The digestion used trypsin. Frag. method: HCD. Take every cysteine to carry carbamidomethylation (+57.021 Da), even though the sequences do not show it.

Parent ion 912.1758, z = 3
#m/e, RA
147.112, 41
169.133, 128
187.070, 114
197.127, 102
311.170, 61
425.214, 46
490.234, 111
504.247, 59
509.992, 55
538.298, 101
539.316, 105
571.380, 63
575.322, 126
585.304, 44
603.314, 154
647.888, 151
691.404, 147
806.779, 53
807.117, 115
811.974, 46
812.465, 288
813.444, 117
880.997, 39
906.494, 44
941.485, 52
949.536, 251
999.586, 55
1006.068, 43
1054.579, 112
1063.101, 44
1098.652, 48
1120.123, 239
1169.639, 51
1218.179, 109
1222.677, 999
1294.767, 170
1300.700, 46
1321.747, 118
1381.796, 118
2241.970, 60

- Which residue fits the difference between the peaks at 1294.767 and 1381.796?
  Between the peaks lies a gap of 87.029, matching serine (S), for which the residue mass is 87.032.

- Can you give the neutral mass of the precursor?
  Using (m/z − 1.00728) × 3, the mass is 2733.506 Da.

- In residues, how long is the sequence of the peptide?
  Its length is 25 residues.

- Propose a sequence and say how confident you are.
  - EGLPVNNIFQQISPVVGDKQPTILK: 99%

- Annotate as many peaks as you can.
  147.112 is y1, 571.380 is y5, 999.586 is y9, 1098.652 is y10, 1294.767 is y12, 647.888 is y12(2+), 1381.796 is y13, 691.404 is y13(2+), 811.974 is y15(2+), 949.536 is y17(2+), 1063.101 is y19(2+), 1120.123 is y20(2+), 1218.179 is y22(2+), 187.070 is b2, 1054.579 is y19-NH3(2+), 906.494 is prec-NH3(3+), 311.170 is int. PVN, 425.214 is int. PVNN, 538.298 is int. PVNNI

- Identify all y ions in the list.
  y1, y5, y9, y10, y12, y13, y15, y17, y19, y20 and y22.

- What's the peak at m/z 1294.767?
  At m/z 1294.767 the ion is y12, which denotes the last 12 residues (PVVGDKQPTILK), charge 1+.

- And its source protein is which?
  Mediator of RNA polymerase II transcription subunit 16 (MED16, Q9Y2X0), residues 314 to 338.